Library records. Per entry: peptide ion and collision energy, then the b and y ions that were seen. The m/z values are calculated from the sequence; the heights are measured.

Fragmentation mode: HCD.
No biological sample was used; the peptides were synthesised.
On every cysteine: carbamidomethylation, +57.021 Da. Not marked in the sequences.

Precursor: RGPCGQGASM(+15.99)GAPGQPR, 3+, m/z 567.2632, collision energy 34
<pre>
554.305|100 y5;
682.363|29 y7;
784.352|18 b8;
277.656|13 y5^2+;
713.315|13 b7;
871.384|11 b9;
656.293|9 b6;
272.172|7 y2;
357.161|7 b7^2+;
457.252|6 y4;
471.213|5 b4;
528.235|5 b5;
625.342|5 y6;
538.224|3 b11^2+;
1075.441|3 b11;
829.398|3 y8;
916.431|3 y9;
1146.478|3 b12;
392.680|2 b8^2+;
436.196|2 b9^2+;
175.119|2 y1;
509.713|2 b10^2+;
328.650|1 b6^2+;
313.174|1 y6^2+;
400.230|1 y3;
214.130|1 b2;
1018.419|1 b10;
695.304|1 y14^2+;
987.468|1 y10;
311.183|1 b3
</pre>

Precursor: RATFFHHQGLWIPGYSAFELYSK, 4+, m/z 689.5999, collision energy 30
<pre>
691.349|100 b11^2+;
598.310|78 b10^2+;
747.891|77 b12^2+;
631.309|58 y11^2+;
944.472|29 y8;
786.403|24 y6;
1261.610|23 y11;
1261.624|23 b21^2+;
824.928|20 b14^2+;
541.768|16 b9^2+;
857.440|16 y7;
461.235|15 b11^3+;
513.257|13 b8^2+;
234.145|12 y2;
510.292|12 y4;
1164.557|12 y10;
639.335|12 y5;
397.208|12 y3;
760.389|9 b6;
1107.536|7 y9;
147.113|7 y1;
897.448|6 b7;
906.460|5 b15^2+;
498.930|5 b12^3+;
393.705|4 y6^2+;
449.228|4 b7^2+;
554.271|3 y9^2+;
985.495|2 b17^2+;
1264.624|2 y21^2+;
550.288|2 b14^3+
</pre>

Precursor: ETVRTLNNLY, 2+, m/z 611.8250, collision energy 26
<pre>
928.485|100 b8;
464.746|58 b8^2+;
521.288|30 b9^2+;
1041.569|26 b9;
182.081|26 y1;
814.442|22 b7;
295.165|13 y2;
700.399|12 b6;
486.267|5 b4;
231.098|5 b2;
407.725|5 b7^2+;
893.484|4 y7;
992.552|3 y8;
587.315|2 b5;
409.208|2 y3;
523.251|2 y4;
330.166|1 b3;
737.383|1 y6
</pre>

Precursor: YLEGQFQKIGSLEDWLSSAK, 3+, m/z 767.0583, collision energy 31
<pre>
277.155|100 b2;
1012.010|83 y18^2+;
1192.584|74 y11;
947.489|53 y17^2+;
392.214|41 y4;
935.447|37 y8;
147.113|37 y1;
691.377|36 y6;
1305.668|30 y12;
806.404|26 y7;
1048.531|20 y9;
854.949|19 y15^2+;
1135.563|18 y10;
505.298|18 y5;
406.197|15 b3;
1068.552|14 y19^2+;
305.182|14 y3;
717.385|14 y13^2+;
1433.763|12 y13;
218.150|8 y2
</pre>

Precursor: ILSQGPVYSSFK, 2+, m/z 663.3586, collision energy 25
<pre>
1099.542|100 y10;
884.451|64 y8;
227.175|50 b2;
550.275|28 y10^2+;
827.430|26 y7;
606.817|13 y11^2+;
1012.510|13 y9;
631.309|10 y5;
314.207|9 b3;
468.245|9 y4;
1212.626|8 y11;
506.759|6 y9^2+;
499.287|5 b5;
442.266|5 b4;
381.213|3 y3;
147.113|2 y1;
294.181|2 y2;
442.729|2 y8^2+;
858.472|1 b8;
695.409|1 b7;
730.377|1 y6;
1179.604|1 b11;
945.504|1 b9;
1032.536|1 b10
</pre>

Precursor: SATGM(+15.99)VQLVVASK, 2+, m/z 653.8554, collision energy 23
<pre>
574.821|100 y11^2+;
305.182|38 y3;
404.250|35 y4;
1047.587|34 y10;
744.461|33 y7;
843.530|31 y8;
234.145|18 y2;
616.403|14 y6;
260.124|14 b3;
159.076|13 b2;
503.319|13 y5;
903.460|12 b9;
1148.634|12 y11;
1002.529|12 b10;
990.565|11 y9;
524.297|10 y10^2+;
464.181|10 b5;
563.249|9 b6;
495.786|9 y9^2+;
610.339|6 y12^2+;
804.392|5 b8;
1073.566|5 b11;
147.113|5 y1;
317.146|4 b4;
691.308|4 b7;
1160.598|3 b12
</pre>

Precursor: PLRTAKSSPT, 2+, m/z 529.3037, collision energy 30
<pre>
217.118|100 y2;
841.489|46 b8;
469.775|22 b9^2+;
667.425|12 b6;
421.248|10 b8^2+;
304.150|9 y3;
754.457|8 b7;
377.732|4 b7^2+;
539.330|4 b5
</pre>

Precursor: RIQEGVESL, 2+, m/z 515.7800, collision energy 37
<pre>
812.426|100 b7;
584.315|93 b5;
683.383|78 b6;
219.134|77 y2;
132.102|73 y1;
527.294|25 b4;
899.458|16 b8;
398.251|16 b3;
270.192|8 b2;
264.150|8 b4^2+;
292.661|7 b5^2+;
348.177|2 y3
</pre>

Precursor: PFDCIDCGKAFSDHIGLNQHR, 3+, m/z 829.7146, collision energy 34
<pre>
724.385|100 y6;
175.119|78 y1;
837.469|47 y7;
927.937|43 y16^2+;
974.528|41 y8;
870.423|35 y15^2+;
360.155|34 b3;
1176.587|29 y10;
245.128|23 b2;
1323.655|23 y11;
1122.008|20 y19^2+;
790.408|20 y14^2+;
554.279|18 y4;
1394.692|17 y12;
1089.555|14 y9;
748.297|14 b6
</pre>

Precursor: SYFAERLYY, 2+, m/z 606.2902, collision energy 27
<pre>
961.478|100 y7;
814.409|54 y6;
251.103|32 b2;
867.436|20 b7;
743.372|20 y5;
1030.499|20 b8;
182.081|15 y1;
754.352|9 b6;
345.145|9 y2;
398.171|7 b3;
614.330|7 y4;
481.243|5 y7^2+;
377.680|2 b6^2+;
458.229|2 y3;
434.222|1 b7^2+;
1124.541|1 y8;
469.208|1 b4;
562.774|1 y8^2+
</pre>